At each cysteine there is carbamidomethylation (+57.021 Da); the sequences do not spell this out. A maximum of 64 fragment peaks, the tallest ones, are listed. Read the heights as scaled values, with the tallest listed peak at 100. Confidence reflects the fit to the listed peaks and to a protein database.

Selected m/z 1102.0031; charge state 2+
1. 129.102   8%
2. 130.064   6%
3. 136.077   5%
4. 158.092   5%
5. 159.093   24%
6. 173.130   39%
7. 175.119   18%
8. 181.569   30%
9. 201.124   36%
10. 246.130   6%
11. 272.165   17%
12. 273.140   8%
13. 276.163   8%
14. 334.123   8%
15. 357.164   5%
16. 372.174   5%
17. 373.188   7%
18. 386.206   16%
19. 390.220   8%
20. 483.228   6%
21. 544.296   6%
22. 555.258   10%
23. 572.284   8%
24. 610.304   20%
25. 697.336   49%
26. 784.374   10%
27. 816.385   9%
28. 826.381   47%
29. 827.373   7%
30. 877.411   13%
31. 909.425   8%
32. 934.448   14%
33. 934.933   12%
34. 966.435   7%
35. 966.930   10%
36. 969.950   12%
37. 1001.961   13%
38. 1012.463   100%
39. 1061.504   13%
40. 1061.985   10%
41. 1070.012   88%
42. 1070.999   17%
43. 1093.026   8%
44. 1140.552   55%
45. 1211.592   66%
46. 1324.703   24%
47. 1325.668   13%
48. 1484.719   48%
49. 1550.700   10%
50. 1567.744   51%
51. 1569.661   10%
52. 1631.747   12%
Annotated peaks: {"imm Y": 136.077, "y(1)-NH3+": 158.092, "imm W": 159.093, "a(2)+": 173.130, "y(1)+": 175.119, "b(2)+": 201.124, "b(3)+": 272.165, "y(2)+": 276.163, "internal WM[Oxidation]": 334.123, "internal ANW": 372.174, "y(3)-NH3+": 373.188, "b(4)+": 386.206, "y(3)+": 390.220, "a(5)+": 544.296, "b(5)-NH3+": 555.258, "b(5)+": 572.284, "y(5)+": 610.304, "y(6)+": 697.336, "y(13)-CH4SO++": 784.374, "y(13)++": 816.385, "y(7)+": 826.381, "y(14)++": 909.425, "y(15)++": 966.435, "y(15)++ 13C": 966.930, "y(16)++": 1001.961, "y(8)+": 1012.463, "prec-CH4SO++": 1070.012, "prec-H2O++": 1093.026, "y(9)+": 1140.552, "y(10)+": 1211.592, "y(11)+": 1324.703, "y(12)+": 1484.719, "y(13)-CH4SO+": 1567.744, "y(13)+": 1631.747}
Suggested sequence: SLANWM[Oxidation]CLAKWESGYNTR
Posterior probability: 0.99
PTMs: oxidation on M6
Chemical formula: C96H143N27O29S2
Precursor mass error: -3.2 ppm
Bonds covered: 15 of 17
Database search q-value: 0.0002
Taxon: Homo sapiens
Order not fixed by the main ion series: S1-L2, G14-Y15

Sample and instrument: The sample was taken from Homo sapiens. The peptides under study were measured in the absence of a protease digestion step. MS/MS on Orbitrap Eclipse, fragmentation by HCD.